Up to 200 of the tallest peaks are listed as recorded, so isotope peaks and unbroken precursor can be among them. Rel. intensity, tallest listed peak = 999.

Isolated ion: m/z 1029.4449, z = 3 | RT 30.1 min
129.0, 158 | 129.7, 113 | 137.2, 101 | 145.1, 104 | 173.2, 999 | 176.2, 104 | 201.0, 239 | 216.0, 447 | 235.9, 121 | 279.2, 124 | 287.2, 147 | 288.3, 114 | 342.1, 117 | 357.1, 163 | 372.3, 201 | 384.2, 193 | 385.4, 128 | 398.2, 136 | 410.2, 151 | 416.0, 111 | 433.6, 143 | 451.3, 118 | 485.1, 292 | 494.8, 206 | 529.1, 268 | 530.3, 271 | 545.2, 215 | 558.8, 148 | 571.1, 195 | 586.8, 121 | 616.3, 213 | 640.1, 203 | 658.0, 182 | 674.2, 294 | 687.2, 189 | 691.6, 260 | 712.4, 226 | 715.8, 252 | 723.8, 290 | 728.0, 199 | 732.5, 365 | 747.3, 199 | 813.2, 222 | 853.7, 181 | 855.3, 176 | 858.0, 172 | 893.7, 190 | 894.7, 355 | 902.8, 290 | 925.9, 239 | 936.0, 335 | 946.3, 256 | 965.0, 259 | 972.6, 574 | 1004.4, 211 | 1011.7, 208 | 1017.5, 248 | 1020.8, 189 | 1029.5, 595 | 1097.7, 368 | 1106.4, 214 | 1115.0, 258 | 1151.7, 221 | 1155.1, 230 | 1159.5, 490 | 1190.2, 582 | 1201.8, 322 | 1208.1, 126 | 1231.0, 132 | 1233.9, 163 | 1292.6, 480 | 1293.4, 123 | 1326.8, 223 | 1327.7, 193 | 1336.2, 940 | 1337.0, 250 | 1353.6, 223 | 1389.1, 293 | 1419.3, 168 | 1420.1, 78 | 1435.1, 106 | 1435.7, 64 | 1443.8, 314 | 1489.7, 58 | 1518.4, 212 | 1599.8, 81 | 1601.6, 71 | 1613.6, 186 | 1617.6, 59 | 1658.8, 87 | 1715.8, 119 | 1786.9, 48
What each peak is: 616.3: y5, 858.0: y15^2+, 893.7: y16^2+, 972.6: y18^2+, 1097.7: y20^2+, 732.5: y20^3+, 1292.6: y24^2+, 1336.2: y25^2+, 1443.8: y27^2+, 201.0: b2, 416.0: b4, 687.2: b14^2+, 129.0: y1-18, 398.2: b4-18, 674.2: b7-17, 173.2: a2
Likeliest peptide: SISQSSTDSYSSAASYTDSSDDEVSPREK
Chance of being right: 0.90
Modified residues: none; Elemental formula: C124H192N34O58; Share of listed intensity explained: 27%; Bond coverage: 8 of 28; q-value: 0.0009; Source protein: S-adenosylhomocysteine hydrolase-like protein 1 (Ahcyl1, Q80SW1); Residues: 66-94; Species: Mus musculus; Order taken from the database: S1-I2, S3-Q4, S6-S9, Y10-S11, S12-A13, S15-V24, S25-K29

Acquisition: Species of origin: Mus musculus. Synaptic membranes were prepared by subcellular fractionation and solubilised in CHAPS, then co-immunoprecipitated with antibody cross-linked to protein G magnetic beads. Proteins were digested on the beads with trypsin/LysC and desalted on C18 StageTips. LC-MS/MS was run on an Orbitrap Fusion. Sample conditions: strain: Swiss; material: brain synaptic membrane fraction; time: postnatal day 15; extract: co-immunoprecipitation, on-bead tryptic digest. Proteolytic enzyme: trypsin. Acquisition details: instrument Orbitrap Fusion, fragmentation HCD. The fragment scans are low resolution (about ±0.5 m/z).